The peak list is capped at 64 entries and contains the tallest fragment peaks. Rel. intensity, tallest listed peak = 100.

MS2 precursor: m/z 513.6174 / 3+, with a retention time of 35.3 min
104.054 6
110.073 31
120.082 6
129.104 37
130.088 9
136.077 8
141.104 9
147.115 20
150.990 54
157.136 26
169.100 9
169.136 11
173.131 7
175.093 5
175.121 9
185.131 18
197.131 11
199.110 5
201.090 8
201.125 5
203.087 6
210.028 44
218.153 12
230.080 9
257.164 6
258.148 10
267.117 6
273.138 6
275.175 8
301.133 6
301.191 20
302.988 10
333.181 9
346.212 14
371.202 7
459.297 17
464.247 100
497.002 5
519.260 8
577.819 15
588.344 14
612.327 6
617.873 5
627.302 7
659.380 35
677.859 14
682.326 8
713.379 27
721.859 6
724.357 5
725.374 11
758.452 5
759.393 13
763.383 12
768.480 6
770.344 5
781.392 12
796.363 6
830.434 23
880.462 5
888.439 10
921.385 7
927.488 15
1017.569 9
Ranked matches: {"LAAEHGTTVAELAQK": 0.99}
Calculated mass: 1537.8100 Da; Observed mass: 1537.830 Da; Order taken from the database: A3-E4, G6-T8
What each peak is: 110.073: immonium H; 129.104: y(1)-H2O; 130.088: y(1)-NH3; 147.115: y(1); 157.136: a(2); 185.131: b(2); 257.164: y(2)-H2O; 258.148: y(2)-NH3; 275.175: y(2); 346.212: y(3); 459.297: y(4); 577.819: y(11)²⁺; 588.344: y(5); 659.380: y(6); 677.859: y(13)²⁺; 713.379: y(14)²⁺; 758.452: y(7); 763.383: b(8)-H2O; 781.392: b(8); 880.462: b(9); 1017.569: y(10)

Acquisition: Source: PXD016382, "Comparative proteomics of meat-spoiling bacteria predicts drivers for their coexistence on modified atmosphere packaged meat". Proteins were subjected to digestion with trypsin. Fragmentation by HCD; spectra measured on Q Exactive HF-X.